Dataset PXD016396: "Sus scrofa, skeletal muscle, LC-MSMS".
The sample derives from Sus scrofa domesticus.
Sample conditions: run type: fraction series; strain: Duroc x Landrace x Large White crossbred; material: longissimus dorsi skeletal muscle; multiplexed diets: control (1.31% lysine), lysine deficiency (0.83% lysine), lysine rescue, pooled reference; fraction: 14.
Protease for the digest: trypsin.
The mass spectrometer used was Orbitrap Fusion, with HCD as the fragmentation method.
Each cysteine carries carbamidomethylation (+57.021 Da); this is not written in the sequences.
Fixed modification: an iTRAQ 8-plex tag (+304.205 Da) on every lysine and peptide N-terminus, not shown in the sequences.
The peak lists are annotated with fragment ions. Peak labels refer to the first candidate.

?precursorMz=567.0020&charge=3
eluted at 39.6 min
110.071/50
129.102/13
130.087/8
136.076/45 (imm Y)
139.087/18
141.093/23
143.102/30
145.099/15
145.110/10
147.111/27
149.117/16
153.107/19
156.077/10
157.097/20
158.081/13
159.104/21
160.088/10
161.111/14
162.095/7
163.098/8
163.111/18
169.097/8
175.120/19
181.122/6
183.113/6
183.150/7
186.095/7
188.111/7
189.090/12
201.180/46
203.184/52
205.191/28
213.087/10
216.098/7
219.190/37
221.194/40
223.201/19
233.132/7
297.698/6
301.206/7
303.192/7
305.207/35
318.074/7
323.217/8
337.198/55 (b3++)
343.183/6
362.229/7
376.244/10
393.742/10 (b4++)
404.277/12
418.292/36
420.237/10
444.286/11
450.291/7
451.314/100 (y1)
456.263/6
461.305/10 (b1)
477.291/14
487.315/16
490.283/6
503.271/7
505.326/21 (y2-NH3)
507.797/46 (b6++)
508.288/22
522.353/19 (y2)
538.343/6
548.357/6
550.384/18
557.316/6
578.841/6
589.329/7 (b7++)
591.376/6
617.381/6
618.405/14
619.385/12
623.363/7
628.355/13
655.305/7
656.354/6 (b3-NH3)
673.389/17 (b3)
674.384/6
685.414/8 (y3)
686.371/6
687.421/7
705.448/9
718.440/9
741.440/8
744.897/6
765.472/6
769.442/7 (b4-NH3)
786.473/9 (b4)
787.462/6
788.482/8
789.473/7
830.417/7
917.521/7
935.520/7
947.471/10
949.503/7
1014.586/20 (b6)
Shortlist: {"RPDLIDYAK": "99%"}
Error: -4.9 ppm
Share of listed intensity explained: 25%
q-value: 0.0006
Observed mass: 1697.984 Da
Residues whose order the peaks leave open: P2-D3, I5-D6